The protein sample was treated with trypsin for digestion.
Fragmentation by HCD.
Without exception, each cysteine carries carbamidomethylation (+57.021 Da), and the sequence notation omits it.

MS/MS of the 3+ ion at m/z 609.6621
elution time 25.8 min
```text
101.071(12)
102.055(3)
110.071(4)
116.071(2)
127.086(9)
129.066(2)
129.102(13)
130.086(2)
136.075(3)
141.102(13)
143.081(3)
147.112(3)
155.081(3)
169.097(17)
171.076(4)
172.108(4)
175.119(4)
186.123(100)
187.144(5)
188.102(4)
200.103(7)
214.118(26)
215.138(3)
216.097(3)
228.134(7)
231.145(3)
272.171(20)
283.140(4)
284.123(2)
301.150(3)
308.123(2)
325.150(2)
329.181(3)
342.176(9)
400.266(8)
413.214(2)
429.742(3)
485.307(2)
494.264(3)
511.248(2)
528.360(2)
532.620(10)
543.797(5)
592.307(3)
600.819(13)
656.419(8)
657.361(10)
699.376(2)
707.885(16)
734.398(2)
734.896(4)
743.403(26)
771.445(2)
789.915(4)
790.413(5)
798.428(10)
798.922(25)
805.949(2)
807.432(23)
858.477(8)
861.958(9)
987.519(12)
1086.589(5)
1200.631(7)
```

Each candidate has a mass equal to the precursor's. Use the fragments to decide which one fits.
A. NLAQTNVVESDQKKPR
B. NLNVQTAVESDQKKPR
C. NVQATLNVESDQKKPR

Option C, NVQATLNVESDQKKPR. b and y ions matched in the spectrum: 13 for A, 15 for B and 21 for C.

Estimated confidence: 0.99
Peak assignments: 175.12: y1; 272.17: y2; 400.27: y3; 528.36: y4; 656.42: y5; 771.45: y6; 858.48: y7; 429.74: y7^2; 987.52: y8; 494.26: y8^2; 1086.59: y9; 543.80: y9^2; 1200.63: y10; 600.82: y10^2; 657.36: y11^2; 707.89: y12^2; 743.40: y13^2; 807.43: y14^2; 214.12: b2; 342.18: b3; 413.21: b4; 592.31: y10-NH3^2; 699.38: y12-NH3^2; 734.40: y13-H2O^2; 734.90: y13-NH3^2; 798.43: y14-H2O^2; 798.92: y14-NH3^2; 325.15: b3-NH3; 186.12: a2; 172.11: QA-CO internal; 187.14: TL-CO internal; 200.10: QA internal; 215.14: TL internal; 228.13: VQ internal; 283.14: QAT-H2O internal; 301.15: QAT internal; 329.18: TLN internal; 101.07: imm Q; 102.06: imm E